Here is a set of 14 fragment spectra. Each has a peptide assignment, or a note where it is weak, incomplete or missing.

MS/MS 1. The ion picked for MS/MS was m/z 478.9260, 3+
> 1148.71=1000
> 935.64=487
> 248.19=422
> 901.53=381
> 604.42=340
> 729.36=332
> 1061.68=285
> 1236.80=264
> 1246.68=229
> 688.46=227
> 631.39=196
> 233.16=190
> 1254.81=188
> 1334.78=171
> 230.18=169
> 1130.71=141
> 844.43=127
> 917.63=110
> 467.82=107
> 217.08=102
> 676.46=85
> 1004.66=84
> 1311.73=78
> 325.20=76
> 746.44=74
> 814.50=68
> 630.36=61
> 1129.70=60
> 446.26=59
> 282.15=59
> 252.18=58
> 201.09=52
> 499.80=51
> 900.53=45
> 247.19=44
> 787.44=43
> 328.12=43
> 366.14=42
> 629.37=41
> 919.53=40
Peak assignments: 230.18 is y2-H2O | 248.19 is y2 | 446.26 is prec-H3PO4 3+ | 676.46 is y7 | 935.64 is y9 | 1004.66 is y10-H3PO4 | 1061.68 is y11-H3PO4 | 1148.71 is y12-H3PO4 | 1246.68 is y12
Peptide call: STSGS[+79.9663]PR[+6.0201]PAGAK[+4.0251]PK[+4.0251], probability 30%

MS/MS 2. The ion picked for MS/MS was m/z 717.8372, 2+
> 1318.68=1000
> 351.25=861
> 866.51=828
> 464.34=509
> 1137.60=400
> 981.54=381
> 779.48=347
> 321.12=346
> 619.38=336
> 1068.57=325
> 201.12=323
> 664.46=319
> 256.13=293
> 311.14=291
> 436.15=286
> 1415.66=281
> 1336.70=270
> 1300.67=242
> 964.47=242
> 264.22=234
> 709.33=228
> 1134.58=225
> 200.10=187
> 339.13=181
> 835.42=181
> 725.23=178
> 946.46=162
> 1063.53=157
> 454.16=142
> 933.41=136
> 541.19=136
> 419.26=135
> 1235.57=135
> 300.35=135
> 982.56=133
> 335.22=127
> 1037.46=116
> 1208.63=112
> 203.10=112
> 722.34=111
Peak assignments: 200.10 is b2 | 201.12 is internal-SI | 264.22 is y2 | 351.25 is y3 | 464.34 is y4 | 664.46 is y6 | 709.33 is prec-NH3 2+ | 779.48 is y7 | 866.51 is y8 | 981.54 is y9 | 1068.57 is y10 | 1137.60 is y11-H3PO4 | 1208.63 is y12-H3PO4 | 1235.57 is y11
Peptide call: QAS[+79.9663]SDSDSILSLK[+4.0251], probability 95%
Calculated monoisotopic mass: 1433.6589 Da

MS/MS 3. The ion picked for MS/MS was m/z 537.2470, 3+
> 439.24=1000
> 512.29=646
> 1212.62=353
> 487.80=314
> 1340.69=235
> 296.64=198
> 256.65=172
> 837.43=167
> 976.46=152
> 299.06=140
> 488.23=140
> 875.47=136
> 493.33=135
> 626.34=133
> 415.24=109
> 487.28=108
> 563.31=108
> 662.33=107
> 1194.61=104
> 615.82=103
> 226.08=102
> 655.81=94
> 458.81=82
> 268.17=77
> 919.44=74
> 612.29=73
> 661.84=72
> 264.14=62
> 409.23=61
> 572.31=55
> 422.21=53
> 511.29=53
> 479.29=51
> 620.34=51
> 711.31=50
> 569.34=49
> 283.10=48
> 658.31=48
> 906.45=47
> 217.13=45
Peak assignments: 256.65 is y4 2+ | 268.17 is y2 | 283.10 is b3-NH3 | 415.24 is y3 | 512.29 is y4 | 563.31 is y10-H3PO4 2+ | 612.29 is y10 2+ | 626.34 is y5 | 655.81 is y11 2+ | 711.31 is y12-NH3 2+ | 837.43 is y7 | 906.45 is y8-H3PO4 | 1212.62 is y11-H3PO4 | 1340.69 is y12-H3PO4
Peptide call: GNQSGR[+6.0201]S[+79.9663]PNNPFSR[+6.0201], probability 95%
Calculated monoisotopic mass: 1608.7197 Da

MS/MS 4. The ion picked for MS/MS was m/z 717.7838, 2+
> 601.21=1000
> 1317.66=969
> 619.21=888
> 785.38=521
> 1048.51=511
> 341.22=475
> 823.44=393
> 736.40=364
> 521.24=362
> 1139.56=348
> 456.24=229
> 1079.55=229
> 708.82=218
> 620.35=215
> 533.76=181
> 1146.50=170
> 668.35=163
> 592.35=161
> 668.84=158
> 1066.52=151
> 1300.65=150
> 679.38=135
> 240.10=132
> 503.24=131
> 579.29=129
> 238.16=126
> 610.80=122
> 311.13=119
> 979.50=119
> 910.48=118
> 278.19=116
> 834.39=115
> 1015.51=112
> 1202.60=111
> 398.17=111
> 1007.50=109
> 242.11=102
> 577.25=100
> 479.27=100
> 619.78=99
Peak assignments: 238.16 is y2 | 242.11 is b3-H3PO4 | 479.27 is y5-H3PO4 | 577.25 is y5 | 592.35 is y6-H3PO4 | 679.38 is y7-H3PO4 | 736.40 is y8-H3PO4 | 823.44 is y9-H3PO4 | 834.39 is y8 | 910.48 is y10-H3PO4
Peptide call: ATS[+79.9663]SSSGSLS[+79.9663]ATGR[+6.0201], probability 25% or ATSS[+79.9663]SSGSLS[+79.9663]ATGR[+6.0201], probability 20% or ATS[+79.9663]SSSGSLSAT[+79.9663]GR[+6.0201], probability 15% or ATSS[+79.9663]SSGSLSAT[+79.9663]GR[+6.0201], probability 10%
Localization is not certain.

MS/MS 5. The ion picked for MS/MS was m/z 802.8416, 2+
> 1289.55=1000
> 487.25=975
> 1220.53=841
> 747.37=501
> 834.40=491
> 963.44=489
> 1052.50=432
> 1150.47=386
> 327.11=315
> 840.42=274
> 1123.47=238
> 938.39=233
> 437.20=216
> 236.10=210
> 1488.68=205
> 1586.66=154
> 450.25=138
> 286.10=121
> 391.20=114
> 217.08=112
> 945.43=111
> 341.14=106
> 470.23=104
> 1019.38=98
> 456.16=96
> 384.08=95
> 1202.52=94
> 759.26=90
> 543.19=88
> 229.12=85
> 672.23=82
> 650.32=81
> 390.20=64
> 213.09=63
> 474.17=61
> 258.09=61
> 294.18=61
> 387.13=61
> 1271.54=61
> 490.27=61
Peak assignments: 437.20 is b4-H2O | 450.25 is y4 | 840.42 is y8-H3PO4 | 938.39 is y8 | 1052.50 is y10-H3PO4 | 1150.47 is y10
Peptide call: EPLDPDPSHS[+79.9663]PSDK[+4.0251], probability 50% or EPLDPDPS[+79.9663]HSPSDK[+4.0251], probability 10%
Localization is not certain.

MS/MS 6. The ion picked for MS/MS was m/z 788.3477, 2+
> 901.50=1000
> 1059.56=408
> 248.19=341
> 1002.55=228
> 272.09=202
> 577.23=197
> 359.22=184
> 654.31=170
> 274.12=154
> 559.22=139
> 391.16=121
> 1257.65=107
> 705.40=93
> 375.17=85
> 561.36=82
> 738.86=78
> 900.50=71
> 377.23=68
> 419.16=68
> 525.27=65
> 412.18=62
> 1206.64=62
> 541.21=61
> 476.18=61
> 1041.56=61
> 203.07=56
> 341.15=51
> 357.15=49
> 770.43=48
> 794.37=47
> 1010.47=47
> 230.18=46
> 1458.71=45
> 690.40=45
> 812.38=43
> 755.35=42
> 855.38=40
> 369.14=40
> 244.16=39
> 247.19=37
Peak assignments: 203.07 is b2 | 230.18 is y2-H2O | 248.19 is y2 | 272.09 is b3-H3PO4 | 341.15 is internal-PNE | 359.22 is y3-H2O | 377.23 is y3 | 412.18 is internal-PNEA | 419.16 is b4-H3PO4 | 476.18 is b5-H3PO4 | 525.27 is internal-PNEAI | 561.36 is y5 | 577.23 is b6-H3PO4 | 654.31 is internal-PNEAIE | 690.40 is y6 | 901.50 is y8 | 1002.55 is y9 | 1041.56 is y10-H2O | 1059.56 is y10 | 1206.64 is y11
Peptide call: SDS[+79.9663]FGTPNEAIEPK[+4.0251], probability 85% or S[+79.9663]DSFGTPNEAIEPK[+4.0251], probability 15%
Localization is not certain.
Calculated monoisotopic mass: 1574.6803 Da

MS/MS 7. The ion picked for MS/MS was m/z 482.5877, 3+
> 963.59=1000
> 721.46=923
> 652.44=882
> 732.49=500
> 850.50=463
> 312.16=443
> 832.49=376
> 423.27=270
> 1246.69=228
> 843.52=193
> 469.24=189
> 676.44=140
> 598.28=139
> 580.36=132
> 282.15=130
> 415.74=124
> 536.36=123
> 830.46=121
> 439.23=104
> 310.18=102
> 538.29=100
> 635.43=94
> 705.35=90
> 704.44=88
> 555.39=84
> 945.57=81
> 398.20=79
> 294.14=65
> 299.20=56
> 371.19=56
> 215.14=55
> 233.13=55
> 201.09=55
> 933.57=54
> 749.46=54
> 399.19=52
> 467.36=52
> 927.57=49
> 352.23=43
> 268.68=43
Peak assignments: 268.68 is y5-H3PO4 2+ | 398.20 is b4-H2O | 399.19 is b4-NH3 | 415.74 is y7 2+ | 469.24 is b5-H2O | 536.36 is y5-H3PO4 | 598.28 is b6-H2O | 635.43 is y6-H3PO4 | 732.49 is y7-H3PO4 | 830.46 is y7
Peptide call: QSSLAEPVS[+79.9663]PSK[+4.0251]K[+4.0251], probability 60% or QSSLAEPVSPS[+79.9663]K[+4.0251]K[+4.0251], probability 30%
Localization is not certain.

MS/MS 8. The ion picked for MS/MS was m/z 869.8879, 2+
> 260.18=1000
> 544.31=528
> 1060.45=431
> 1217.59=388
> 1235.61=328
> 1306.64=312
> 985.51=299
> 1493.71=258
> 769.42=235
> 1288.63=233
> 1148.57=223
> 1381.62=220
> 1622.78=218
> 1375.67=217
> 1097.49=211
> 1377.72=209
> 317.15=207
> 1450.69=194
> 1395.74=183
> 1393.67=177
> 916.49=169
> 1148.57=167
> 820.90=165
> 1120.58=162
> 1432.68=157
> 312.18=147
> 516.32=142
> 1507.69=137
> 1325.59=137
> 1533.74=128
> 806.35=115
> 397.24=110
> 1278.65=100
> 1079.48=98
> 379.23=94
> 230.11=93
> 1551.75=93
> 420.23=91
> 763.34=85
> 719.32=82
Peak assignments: 230.11 is y3-H2O | 260.18 is b2 | 317.15 is y4-H2O | 379.23 is b3-H2O | 397.24 is b3 | 516.32 is a4 | 544.31 is b4 | 769.42 is b6 | 820.90 is prec-H3PO4 2+ | 916.49 is b7 | 985.51 is b8-H3PO4 | 1097.49 is y11-H3PO4 | 1148.57 is b9-H3PO4 | 1235.61 is b10-H3PO4 | 1306.64 is b11-H3PO4 | 1381.62 is y13-H3PO4 | 1393.67 is b12-H3PO4 | 1450.69 is b13-H3PO4 | 1551.75 is b14-H3PO4
Peptide call: R[+6.0201]PHFPQFS[+79.9663]YSASGTA, probability 80% or R[+6.0201]PHFPQFSYS[+79.9663]ASGTA, probability 15%
Localization is not certain.

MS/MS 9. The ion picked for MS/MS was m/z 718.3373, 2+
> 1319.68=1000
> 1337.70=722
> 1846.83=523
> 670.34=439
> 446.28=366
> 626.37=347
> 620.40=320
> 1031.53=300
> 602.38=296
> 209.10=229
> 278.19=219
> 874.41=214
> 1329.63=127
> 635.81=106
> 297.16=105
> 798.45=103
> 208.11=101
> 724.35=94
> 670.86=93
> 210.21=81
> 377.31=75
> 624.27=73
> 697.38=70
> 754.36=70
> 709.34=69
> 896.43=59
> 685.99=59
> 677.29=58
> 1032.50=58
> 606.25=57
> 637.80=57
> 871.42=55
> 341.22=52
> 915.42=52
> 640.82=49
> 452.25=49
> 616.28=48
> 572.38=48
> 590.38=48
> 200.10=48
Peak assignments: 208.11 is b2-H2O | 278.19 is y2 | 297.16 is b3 | 446.28 is y4 | 624.27 is b6-NH3 | 626.37 is y6-H3PO4 | 709.34 is prec-H2O 2+ | 724.35 is y6 | 798.45 is y8-H3PO4 | 896.43 is y8
Peptide call: QPAQDTAPT[+79.9663]PAPR[+6.0201], probability 85%
Calculated monoisotopic mass: 1434.6600 Da

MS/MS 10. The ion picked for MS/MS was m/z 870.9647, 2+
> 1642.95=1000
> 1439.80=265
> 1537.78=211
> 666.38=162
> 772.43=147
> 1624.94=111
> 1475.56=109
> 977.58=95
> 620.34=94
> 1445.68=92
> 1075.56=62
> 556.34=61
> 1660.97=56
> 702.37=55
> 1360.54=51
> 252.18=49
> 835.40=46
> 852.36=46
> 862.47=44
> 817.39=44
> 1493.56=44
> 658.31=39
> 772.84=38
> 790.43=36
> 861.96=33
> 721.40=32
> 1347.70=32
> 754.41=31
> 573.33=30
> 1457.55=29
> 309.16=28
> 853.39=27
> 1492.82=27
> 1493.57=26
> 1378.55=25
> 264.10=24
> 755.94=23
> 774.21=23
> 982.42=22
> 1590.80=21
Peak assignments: 666.38 is y6 | 861.96 is prec-H2O 2+ | 977.58 is b10-H3PO4 | 1075.56 is b10 | 1492.82 is b15-H3PO4 | 1590.80 is b15
Peptide call: R[+6.0201]GSVSSVS[+79.9663]PK[+4.0251]PPSSFK[+4.0251], probability 35% or R[+6.0201]GSVSS[+79.9663]VSPK[+4.0251]PPSSFK[+4.0251], probability 10% or R[+6.0201]GSVS[+79.9663]SVSPK[+4.0251]PPSSFK[+4.0251], probability 5%
Localization is not certain.

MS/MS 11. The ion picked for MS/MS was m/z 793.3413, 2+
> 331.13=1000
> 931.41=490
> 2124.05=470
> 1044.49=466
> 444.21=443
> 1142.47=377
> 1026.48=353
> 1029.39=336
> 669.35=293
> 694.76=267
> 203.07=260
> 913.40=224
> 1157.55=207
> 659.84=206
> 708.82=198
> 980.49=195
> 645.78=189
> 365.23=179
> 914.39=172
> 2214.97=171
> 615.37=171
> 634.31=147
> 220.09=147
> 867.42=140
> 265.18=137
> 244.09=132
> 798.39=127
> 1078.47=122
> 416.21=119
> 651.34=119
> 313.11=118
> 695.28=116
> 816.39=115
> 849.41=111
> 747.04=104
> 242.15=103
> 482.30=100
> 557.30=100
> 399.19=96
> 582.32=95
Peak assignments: 203.07 is b2 | 242.15 is internal-QL | 244.09 is internal-DQ | 265.18 is y2 | 313.11 is b3-H2O | 331.13 is b3 | 416.21 is a4 | 444.21 is b4 | 557.30 is b5 | 582.32 is y5-H3PO4 | 669.35 is y6-H3PO4 | 816.39 is y7-H3PO4 | 931.41 is y8-H3PO4 | 1029.39 is y8 | 1044.49 is y9-H3PO4 | 1078.47 is y9-CH4SO | 1142.47 is y9
Peptide call: SDQLLDM[+15.9949]SS[+79.9663]TFNK[+4.0251], probability 50% or SDQLLDM[+15.9949]SST[+79.9663]FNK[+4.0251], probability 35% or SDQLLDM[+15.9949]S[+79.9663]STFNK[+4.0251], probability 10%
Localization is not certain.

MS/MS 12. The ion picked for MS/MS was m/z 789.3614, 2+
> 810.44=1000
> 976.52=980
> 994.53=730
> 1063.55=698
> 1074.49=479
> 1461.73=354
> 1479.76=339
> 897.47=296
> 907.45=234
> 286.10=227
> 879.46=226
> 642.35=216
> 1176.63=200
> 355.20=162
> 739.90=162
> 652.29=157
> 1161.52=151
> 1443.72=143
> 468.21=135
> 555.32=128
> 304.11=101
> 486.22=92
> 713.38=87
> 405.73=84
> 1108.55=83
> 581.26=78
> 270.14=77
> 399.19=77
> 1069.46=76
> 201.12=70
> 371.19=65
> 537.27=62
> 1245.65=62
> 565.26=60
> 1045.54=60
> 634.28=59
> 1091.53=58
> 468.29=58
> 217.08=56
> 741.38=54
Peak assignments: 201.12 is internal-SL | 217.08 is b2 | 286.10 is b3-H2O | 304.11 is b3 | 355.20 is y3 | 399.19 is b4-H2O | 405.73 is y8 2+ | 468.29 is y4 | 486.22 is b5-H2O | 555.32 is y5 | 581.26 is y11 2+ | 642.35 is y6 | 713.38 is y7 | 810.44 is y8 | 879.46 is y9-H3PO4 | 976.52 is y10-H3PO4 | 1063.55 is y11-H3PO4 | 1074.49 is y10 | 1161.52 is y11 | 1176.63 is y12-H3PO4
Peptide call: ESSLSPS[+79.9663]PASSISSR[+6.0201], probability 50% or ESSLS[+79.9663]PSPASSISSR[+6.0201], probability 45%
Localization is not certain.

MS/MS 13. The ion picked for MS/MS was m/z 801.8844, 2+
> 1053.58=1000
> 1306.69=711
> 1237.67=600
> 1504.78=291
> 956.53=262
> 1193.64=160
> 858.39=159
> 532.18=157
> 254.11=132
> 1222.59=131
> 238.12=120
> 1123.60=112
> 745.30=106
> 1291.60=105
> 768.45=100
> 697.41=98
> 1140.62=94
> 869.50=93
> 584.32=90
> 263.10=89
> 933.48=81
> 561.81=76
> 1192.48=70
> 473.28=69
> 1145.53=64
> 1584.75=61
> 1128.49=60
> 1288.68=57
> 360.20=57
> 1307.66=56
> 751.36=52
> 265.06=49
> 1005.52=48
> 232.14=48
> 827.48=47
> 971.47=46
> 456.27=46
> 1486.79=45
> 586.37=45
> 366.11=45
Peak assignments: 265.06 is internal-PS[+79.9663] | 366.11 is b3 | 456.27 is y3 | 532.18 is b5-H2O | 561.81 is y10-H2O 2+ | 584.32 is y4 | 697.41 is y5 | 751.36 is y13 2+ | 768.45 is y6 | 869.50 is y7 | 956.53 is y8 | 1053.58 is y9 | 1123.60 is y10-NH3 | 1140.62 is y10 | 1237.67 is y11 | 1306.69 is y12-H3PO4
Peptide call: TPS[+79.9663]PSPSTALQQFR[+6.0201], probability 85% or T[+79.9663]PSPSPSTALQQFR[+6.0201], probability 10%
Localization is not certain.
Calculated monoisotopic mass: 1601.7546 Da

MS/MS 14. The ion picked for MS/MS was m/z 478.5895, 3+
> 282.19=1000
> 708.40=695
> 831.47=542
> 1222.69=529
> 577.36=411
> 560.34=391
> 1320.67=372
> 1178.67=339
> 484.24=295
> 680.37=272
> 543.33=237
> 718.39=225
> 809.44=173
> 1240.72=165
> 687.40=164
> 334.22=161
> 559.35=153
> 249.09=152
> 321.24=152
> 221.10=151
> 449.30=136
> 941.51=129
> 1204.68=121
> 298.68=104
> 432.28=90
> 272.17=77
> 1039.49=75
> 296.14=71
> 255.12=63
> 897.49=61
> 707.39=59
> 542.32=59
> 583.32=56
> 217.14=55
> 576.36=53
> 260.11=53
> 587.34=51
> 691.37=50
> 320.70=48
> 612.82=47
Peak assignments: 282.19 is y2 | 484.24 is y4 | 583.32 is y5 | 680.37 is y6 | 1222.69 is y11-H3PO4 | 1320.67 is y11
Peptide call: IPLR[+6.0201]TS[+79.9663]PVSDTR[+6.0201], probability 55% or IPLR[+6.0201]T[+79.9663]SPVSDTR[+6.0201], probability 5%
Localization is not certain.

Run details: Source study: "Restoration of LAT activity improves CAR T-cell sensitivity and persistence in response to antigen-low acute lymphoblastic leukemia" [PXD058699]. The sample was obtained from Homo sapiens. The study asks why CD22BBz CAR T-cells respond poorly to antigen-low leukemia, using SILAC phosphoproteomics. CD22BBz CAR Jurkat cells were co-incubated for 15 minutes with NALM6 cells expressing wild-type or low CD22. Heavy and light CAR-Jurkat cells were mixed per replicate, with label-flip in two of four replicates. SDS/TCEP lysis, SP3 digestion with Lys-C/trypsin, TiO2 then Fe-NTA phosphopeptide enrichment, high-pH C18 fractionation into 12 concatenated fractions; SILAC (light/medium/heavy) analysed on Q Exactive HF-X. Digestion enzyme: trypsin. Mass spectrometer: Q Exactive HF-X. Fragment peaks have been charge-reduced to 1+ wherever their charge could be determined.